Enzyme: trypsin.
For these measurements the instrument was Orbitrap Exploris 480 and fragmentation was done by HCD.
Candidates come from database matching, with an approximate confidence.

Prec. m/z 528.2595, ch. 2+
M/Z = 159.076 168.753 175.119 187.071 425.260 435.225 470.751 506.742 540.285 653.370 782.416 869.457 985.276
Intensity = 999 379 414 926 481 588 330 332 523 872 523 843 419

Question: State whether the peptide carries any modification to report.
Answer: No, there is none to report.

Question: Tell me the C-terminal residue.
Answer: Arginine, written R.

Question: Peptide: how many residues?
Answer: 9 residues long.

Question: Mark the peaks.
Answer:
159.076	a2
175.119	y1
187.071	b2
425.260	y3
435.225	y7^2
470.751	y8^2
540.285	y4
653.370	y5
782.416	y6
869.457	y7

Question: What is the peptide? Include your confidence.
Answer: DASELDHLR
Confidence: near certain, 99%

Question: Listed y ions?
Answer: y1, y3, y4, y5, y6, y7 and y8.

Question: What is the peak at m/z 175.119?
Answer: Ion y1 is the peak at m/z 175.119: the last residue (R), charge 1+.

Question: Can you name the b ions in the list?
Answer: b2.